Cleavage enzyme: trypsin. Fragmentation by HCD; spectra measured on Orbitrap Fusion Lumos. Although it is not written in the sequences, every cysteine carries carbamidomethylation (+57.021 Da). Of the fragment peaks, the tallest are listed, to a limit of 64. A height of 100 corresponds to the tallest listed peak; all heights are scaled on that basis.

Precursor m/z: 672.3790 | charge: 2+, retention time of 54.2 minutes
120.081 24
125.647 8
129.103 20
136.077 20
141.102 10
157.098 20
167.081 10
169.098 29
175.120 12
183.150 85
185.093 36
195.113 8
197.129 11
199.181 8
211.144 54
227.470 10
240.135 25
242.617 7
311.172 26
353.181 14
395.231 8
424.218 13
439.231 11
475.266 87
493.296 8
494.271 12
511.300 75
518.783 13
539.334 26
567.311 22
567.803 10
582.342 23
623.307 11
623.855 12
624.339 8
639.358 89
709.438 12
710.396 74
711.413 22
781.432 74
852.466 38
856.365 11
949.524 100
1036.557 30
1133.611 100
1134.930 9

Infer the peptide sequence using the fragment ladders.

Neutral mass 1342.743 Da (precursor m/z 672.3790, 2+).

y series | from C-terminus | start H2O + H+ (19.018):
y1 175.120: +156.102 = R
y ion 511.300: +336.180 = an unread stretch
y ion 582.342: +71.042 = A
y ion 639.358: +57.016 = G
y ion 710.396: +71.038 = A
y ion 781.432: +71.036 = A
y ion 852.466: +71.034 = A
y ion 949.524: +97.058 = P
y ion 1036.557: +87.033 = S
y ion 1133.611: +97.054 = P
End of the y ladder to MH+: 210.14 = a gap consistent with L/I + P

For the b series, read from the N-terminus and start from a proton (1.007):
b2 211.144: +210.137 = a gap consistent with L/I + P
b4 395.231: +184.087 = a gap consistent with P + S

So far the sequence reads [gap 210.137]PSPAAAGA[gap 336.180]R, with masses in place of the unread parts.

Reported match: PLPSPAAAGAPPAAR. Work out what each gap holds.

210.137 Da is PL, whose residues add up to 210.137.
336.180 Da is PPAA, whose residues add up to 336.180.
Calculated mass 1342.736 Da; observed 1342.743 Da.

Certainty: confident
Annotated peaks:
175.120  y_1
511.300  y_5
582.342  y_6
639.358  y_7
710.396  y_8
781.432  y_9
852.466  y_10
949.524  y_11
475.266  y_11++
1036.557  y_12
518.783  y_12++
1133.611  y_13
567.311  y_13++
623.855  y_14++
211.144  b_2
395.231  b_4
494.271  y_5-NH3
183.150  a_2
141.102  int PA-CO
157.098  int PS-CO
167.081  int PS-H2O
169.098  int PA
185.093  int PS
195.113  int PP
240.135  int PAA
311.172  int PAAA
353.181  int PSPA
424.218  int PSPAA
439.231  int PAAAGA